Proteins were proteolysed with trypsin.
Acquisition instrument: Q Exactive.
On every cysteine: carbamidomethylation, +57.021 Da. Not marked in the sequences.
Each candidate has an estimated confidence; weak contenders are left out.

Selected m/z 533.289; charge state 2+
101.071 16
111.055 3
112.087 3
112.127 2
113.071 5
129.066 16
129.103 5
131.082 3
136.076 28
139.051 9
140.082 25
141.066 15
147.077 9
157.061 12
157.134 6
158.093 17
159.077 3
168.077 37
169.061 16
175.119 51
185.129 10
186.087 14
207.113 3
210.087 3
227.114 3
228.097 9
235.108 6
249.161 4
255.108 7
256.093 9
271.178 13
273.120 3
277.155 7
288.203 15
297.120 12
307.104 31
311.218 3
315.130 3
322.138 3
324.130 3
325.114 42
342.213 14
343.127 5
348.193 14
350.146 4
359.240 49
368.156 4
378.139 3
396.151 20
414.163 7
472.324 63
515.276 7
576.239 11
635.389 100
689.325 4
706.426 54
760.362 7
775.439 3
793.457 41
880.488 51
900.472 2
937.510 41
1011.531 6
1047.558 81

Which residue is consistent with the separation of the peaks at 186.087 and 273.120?
Gap: 87.033 | Match: serine (S) | Residue mass: 87.032

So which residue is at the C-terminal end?
Residue: arginine (R).

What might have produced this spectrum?
QGSSAYLALR
Confidence: firm
Competing matches: -

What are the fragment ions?
101.071 is a1, 112.087 is imm(R-NH3), 131.082 is int SA-CO, 136.076 is imm(Y), 141.066 is int SA-H2O, 157.134 is int LA-CO, 158.093 is a2, 159.077 is int SA, 168.077 is b2-H2O, 169.061 is b2-NH3, 175.119 is y1, 185.129 is int LA, 186.087 is b2, 207.113 is int AY-CO, 235.108 is int AY, 249.161 is int YL-CO, 255.108 is b3-H2O, 256.093 is b3-NH3, 271.178 is y2-NH3, 273.120 is b3, 277.155 is int YL, 288.203 is y2, 322.138 is int SAY, 342.213 is y3-NH3, 343.127 is b4-NH3, 348.193 is int AYL, 359.240 is y3, 414.163 is b5-NH3, 472.324 is y4, 576.239 is b6-H2O, 635.389 is y5, 689.325 is b7-H2O, 706.426 is y6, 760.362 is b8-H2O, 775.439 is y7-H2O, 793.457 is y7, 880.488 is y8, 937.510 is y9

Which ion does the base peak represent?
m/z 635.389 is identified as y5, representing the last 5 residues (YLALR), charge 1+.

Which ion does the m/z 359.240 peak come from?
m/z: 359.240 | Ion: y3 | Description: the last 3 residues (ALR), charge 1+